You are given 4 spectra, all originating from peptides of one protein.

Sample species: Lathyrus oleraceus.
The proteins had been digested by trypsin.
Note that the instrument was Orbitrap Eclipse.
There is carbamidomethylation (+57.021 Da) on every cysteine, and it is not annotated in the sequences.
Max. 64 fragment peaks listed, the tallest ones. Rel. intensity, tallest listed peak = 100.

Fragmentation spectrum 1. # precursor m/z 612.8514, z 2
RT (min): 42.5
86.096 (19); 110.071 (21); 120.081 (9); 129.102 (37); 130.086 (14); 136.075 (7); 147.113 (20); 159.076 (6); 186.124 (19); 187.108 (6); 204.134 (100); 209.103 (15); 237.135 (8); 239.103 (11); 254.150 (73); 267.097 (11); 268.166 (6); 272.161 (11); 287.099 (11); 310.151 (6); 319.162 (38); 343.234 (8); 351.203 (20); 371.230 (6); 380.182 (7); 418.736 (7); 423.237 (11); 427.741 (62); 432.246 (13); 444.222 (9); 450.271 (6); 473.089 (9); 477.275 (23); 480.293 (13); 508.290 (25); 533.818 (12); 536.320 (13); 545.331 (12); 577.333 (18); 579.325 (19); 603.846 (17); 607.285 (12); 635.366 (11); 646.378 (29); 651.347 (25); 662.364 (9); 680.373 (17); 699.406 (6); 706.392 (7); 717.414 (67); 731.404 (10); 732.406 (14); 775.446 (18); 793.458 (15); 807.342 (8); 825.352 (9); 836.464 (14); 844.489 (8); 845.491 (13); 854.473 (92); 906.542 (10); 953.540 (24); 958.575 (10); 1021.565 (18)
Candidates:
1. ASLVHATLIDGK [0.99]
Fragment annotation:
147.11  y1
204.13  y2
319.16  y3
432.25  y4
545.33  y5
646.38  y6
717.41  y7
854.47  y8
427.74  y8++
953.54  y9
477.28  y9++
533.82  y10++
577.33  y11++
159.08  b2
272.16  b3
371.23  b4
508.29  b5
579.33  b6
680.37  b7
793.46  b8
906.54  b9
1021.57  b10
129.10  y1-H2O
130.09  y1-NH3
186.12  y2-H2O
187.11  y2-NH3
699.41  y7-H2O
836.46  y8-H2O
418.74  y8-H2O++
254.15  b3-H2O
662.36  b7-H2O
775.45  b8-H2O
343.23  a4
480.29  a5
603.85  precursor-H2O++
209.10  int. HA
237.14  int. VH
310.15  int. HAT
423.24  int. HATL
86.10  imm. L/I
110.07  imm. H

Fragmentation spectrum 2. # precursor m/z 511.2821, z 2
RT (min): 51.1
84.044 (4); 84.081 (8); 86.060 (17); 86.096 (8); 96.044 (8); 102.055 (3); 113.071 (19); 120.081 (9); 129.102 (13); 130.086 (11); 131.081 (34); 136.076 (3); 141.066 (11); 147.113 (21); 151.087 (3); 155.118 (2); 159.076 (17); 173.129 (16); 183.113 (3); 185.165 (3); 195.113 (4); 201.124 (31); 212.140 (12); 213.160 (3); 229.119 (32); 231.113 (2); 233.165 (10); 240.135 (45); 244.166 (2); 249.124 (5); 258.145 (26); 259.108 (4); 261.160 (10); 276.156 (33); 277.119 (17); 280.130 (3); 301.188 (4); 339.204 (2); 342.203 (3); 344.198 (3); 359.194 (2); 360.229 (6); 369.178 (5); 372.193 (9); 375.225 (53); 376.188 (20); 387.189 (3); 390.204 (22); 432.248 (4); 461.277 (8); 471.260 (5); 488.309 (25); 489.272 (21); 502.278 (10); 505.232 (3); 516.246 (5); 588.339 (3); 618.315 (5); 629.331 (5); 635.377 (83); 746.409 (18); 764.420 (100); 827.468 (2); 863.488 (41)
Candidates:
1. GTVEFIVEK [0.99]
Fragment annotation:
147.11  y1
276.16  y2
375.23  y3
488.31  y4
635.38  y5
764.42  y6
863.49  y7
432.25  y7++
159.08  b2
258.15  b3
387.19  b4
746.41  b7
129.10  y1-H2O
130.09  y1-NH3
141.07  b2-H2O
240.14  b3-H2O
369.18  b4-H2O
516.25  b5-H2O
629.33  b6-H2O
131.08  a2
359.19  a4
502.28  precursor-H2O++
173.13  int. TV-CO
183.11  int. TV-H2O
185.17  int. IV-CO
201.12  int. TV
213.16  int. IV
229.12  int. VE
233.17  int. FI-CO
249.12  int. EF-CO
259.11  int. EF-H2O
261.16  int. FI
277.12  int. EF
342.20  int. IVE
360.23  int. FIV
372.19  int. EFI-H2O
376.19  int. VEF
390.20  int. EFI
489.27  int. VEFI
84.04  imm. E-H2O
84.08  imm. K-NH3
86.10  imm. L/I
102.06  imm. E
120.08  imm. F

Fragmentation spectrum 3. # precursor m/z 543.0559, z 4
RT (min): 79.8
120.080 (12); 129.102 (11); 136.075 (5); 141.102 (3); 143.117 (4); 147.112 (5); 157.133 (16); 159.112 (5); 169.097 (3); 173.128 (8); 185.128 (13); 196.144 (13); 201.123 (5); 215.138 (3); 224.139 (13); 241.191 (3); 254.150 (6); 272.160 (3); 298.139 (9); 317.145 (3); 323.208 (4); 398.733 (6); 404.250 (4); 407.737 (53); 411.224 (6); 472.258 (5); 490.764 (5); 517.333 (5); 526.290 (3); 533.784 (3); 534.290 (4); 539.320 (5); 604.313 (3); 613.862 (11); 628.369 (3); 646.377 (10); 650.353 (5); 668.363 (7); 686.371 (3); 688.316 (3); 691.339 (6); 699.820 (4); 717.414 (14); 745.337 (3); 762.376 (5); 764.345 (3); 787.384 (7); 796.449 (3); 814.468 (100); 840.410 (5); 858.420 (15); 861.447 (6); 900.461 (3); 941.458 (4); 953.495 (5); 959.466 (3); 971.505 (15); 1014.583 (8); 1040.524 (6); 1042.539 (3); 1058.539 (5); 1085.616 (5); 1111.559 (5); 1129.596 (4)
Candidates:
1. IAVDEKDSILASIPAELKEK [0.99]
Fragment annotation:
147.11  y1
404.25  y3
517.33  y4
646.38  y5
717.41  y6
814.47  y7
407.74  y7++
272.16  y7+++
1014.58  y9
1085.62  y10
472.26  y17++++
185.13  b2
858.42  b8
971.51  b9
129.10  y1-H2O
628.37  y5-H2O
796.45  y7-H2O
398.73  y7-H2O++
840.41  b8-H2O
953.50  b9-H2O
534.29  b10-NH3++
157.13  a2
141.10  int. PA-CO
169.10  int. PA
173.13  int. SI-CO
201.12  int. SI
298.14  int. PAE
411.22  int. IPAE
539.32  int. PAELK
668.36  int. PAELKE

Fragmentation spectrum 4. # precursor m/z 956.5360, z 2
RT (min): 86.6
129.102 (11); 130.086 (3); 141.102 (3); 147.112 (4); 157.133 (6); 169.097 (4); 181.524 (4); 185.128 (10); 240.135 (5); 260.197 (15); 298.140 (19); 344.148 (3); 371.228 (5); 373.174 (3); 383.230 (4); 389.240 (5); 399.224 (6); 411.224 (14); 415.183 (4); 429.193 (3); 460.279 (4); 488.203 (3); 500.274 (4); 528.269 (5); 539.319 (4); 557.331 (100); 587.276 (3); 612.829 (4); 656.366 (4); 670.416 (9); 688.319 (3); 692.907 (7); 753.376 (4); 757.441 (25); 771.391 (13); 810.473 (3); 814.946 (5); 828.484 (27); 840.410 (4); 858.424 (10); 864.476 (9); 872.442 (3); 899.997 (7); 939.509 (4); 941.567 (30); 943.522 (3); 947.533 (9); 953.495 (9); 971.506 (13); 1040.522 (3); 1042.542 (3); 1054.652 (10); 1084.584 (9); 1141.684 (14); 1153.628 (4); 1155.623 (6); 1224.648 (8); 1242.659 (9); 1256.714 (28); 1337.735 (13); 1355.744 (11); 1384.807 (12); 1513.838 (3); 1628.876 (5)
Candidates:
1. IAVDEKDSILASIPAELK [0.99]
Fragment annotation:
147.11  y1
260.20  y2
389.24  y3
460.28  y4
557.33  y5
670.42  y6
757.44  y7
828.48  y8
941.57  y9
1054.65  y10
1141.68  y11
1256.71  y12
1384.81  y13
692.91  y13++
1513.84  y14
1628.88  y15
814.95  y15++
864.48  y16++
900.00  y17++
185.13  b2
399.22  b4
528.27  b5
656.37  b6
771.39  b7
858.42  b8
971.51  b9
1084.58  b10
1155.62  b11
1242.66  b12
1355.74  b13
129.10  y1-H2O
130.09  y1-NH3
371.23  y3-H2O
539.32  y5-H2O
810.47  y8-H2O
753.38  b7-H2O
840.41  b8-H2O
953.50  b9-H2O
1224.65  b12-H2O
612.83  b12-H2O++
1337.74  b13-H2O
157.13  a2
500.27  a5
947.53  precursor-H2O++
141.10  int. PA-CO
169.10  int. PA
298.14  int. PAE
344.15  int. VDE
373.17  int. DEK
411.22  int. IPAE
415.18  int. AVDE

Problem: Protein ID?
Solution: Cytochrome P450 monooxygenase 37 (KIW84_044339, A0A9D5AVA3, Pisum sativum).

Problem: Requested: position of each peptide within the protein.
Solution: IAVDEKDSILASIPAELK (154-171), IAVDEKDSILASIPAELKEK (154-173), ASLVHATLIDGK (174-185), GTVEFIVEK (243-251).

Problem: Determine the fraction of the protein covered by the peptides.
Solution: Together they cover 41 out of 436 residues (9%).